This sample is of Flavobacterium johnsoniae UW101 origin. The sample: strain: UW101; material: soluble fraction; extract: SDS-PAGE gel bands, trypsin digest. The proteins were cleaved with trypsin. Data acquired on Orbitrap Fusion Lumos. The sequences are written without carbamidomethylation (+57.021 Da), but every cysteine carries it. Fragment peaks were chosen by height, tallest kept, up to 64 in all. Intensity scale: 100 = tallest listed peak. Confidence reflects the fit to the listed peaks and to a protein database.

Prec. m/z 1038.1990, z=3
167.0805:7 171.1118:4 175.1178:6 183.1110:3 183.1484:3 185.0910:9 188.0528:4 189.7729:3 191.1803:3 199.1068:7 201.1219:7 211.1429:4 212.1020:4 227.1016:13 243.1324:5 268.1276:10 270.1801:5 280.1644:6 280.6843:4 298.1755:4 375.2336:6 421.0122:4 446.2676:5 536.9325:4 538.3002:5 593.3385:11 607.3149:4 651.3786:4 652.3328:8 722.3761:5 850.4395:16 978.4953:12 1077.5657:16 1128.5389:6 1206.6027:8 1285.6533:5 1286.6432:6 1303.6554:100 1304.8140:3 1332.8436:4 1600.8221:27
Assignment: VFKYITDM[Oxidation]GGIAVTPSIPEVQQEFASLR [0.99]
Modifications: oxidation on M8; Molecular formula: C141H222N34O43S; Calculated monoisotopic mass: 3111.5951 Da; Mass error: -6.4 ppm; Share of listed intensity explained: 85%; Order taken from the database: V1-K3, T6-G10, I11-T14, P15-I17, A25-L27
Peaks accounted for: 175.1178 y1, 446.2676 y4, 593.3385 y5, 722.3761 y6, 850.4395 y7, 978.4953 y8, 1077.5657 y9, 1206.6027 y10, 1303.6554 y11, 652.3328 y11^2, 1600.8221 y14, 375.2336 b3, 538.3002 b4, 651.3786 b5, 1128.5389 b10, 1285.6533 y11-H2O, 1286.6432 y11-NH3, 167.0805 internal PS-H2O, 171.1118 internal GI, 183.1110 internal VT-H2O, 183.1484 internal IP-CO, 185.0910 internal PS, 199.1068 internal TP, 201.1219 internal VT, 211.1429 internal IP, 227.1016 internal PE, 280.1644 internal VTP-H2O, 298.1755 internal VTP